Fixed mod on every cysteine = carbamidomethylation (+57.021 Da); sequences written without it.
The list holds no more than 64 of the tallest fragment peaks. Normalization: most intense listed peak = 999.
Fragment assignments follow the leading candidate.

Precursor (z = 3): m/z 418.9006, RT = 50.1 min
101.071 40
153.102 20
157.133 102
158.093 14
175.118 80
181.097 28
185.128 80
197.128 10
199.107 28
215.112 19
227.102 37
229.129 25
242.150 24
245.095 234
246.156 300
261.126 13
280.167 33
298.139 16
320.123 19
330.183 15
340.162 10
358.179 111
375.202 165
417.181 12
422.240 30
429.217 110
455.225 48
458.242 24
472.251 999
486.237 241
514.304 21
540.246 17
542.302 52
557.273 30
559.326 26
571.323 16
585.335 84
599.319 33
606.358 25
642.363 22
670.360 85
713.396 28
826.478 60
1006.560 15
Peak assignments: 101.07 = Q immonium, 157.13 = a2, 158.09 = y1-NH3, 175.12 = y1, 185.13 = b2, 199.11 = internal PE-CO, 227.10 = internal PE, 229.13 = y2-NH3, 242.15 = internal LQ, 245.10 = internal PM(ox), 246.16 = y2, 261.13 = internal M(ox)L, 298.14 = internal PEA, 358.18 = internal PM(ox)L, 375.20 = y3, 429.22 = b4, 455.23 = y4-NH3, 472.25 = y4, 486.24 = internal PM(ox)LQ, 514.30 = a5, 542.30 = b5, 585.34 = y5, 599.32 = internal PM(ox)LQI, 606.36 = b6-CH4SO, 642.36 = a6, 670.36 = b6, 713.40 = y6, 826.48 = y7
Leading candidate: LAPM(ox)LQIPEAR
Confidence in the match: 99%
Molecular formula: C55H95N15O16S
Theoretical neutral mass: 1253.6802 Da
Bond coverage: 8 of 10
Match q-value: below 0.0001
Observed mass: 1253.680 Da
Stretches of unproven order: L1-A2, P3-M4

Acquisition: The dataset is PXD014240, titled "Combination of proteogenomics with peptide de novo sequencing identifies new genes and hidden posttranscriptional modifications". Species of origin: Sordaria macrospora. Sample details: strain: R19027 (wild type); genotype: wild type; genome: PRJNA391581; material: mycelium; time: 7 days; medium: BMM liquid medium; method: trypsin digestion, pH 8. Protease: trypsin.